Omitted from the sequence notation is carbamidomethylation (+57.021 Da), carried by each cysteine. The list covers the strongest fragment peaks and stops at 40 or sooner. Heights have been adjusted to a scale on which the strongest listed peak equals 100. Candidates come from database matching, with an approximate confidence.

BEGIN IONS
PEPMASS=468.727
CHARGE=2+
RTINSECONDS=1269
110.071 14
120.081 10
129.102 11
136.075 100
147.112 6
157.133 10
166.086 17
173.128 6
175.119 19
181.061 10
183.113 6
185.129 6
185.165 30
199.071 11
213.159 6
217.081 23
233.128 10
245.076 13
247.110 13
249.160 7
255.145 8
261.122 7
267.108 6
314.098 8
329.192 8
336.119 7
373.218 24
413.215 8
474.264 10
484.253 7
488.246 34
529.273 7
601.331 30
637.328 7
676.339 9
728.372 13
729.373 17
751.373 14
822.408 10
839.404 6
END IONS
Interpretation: DGYIDTPR, probability 98%
PTMs: none | Molecular formula: C40H61N11O15 | Cleavages seen: 4 of 7 | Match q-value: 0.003 | Observed mass: 935.439 Da
Peak assignments: 175.119 = y(1) | 373.218 = y(3) | 488.246 = y(4) | 601.331 = y(5) | 336.119 = b(3) | 255.145 = y(2)-NH3 | 136.075 = imm Y

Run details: Digested with trypsin. Precursors were fragmented using HCD; instrument: Q Exactive.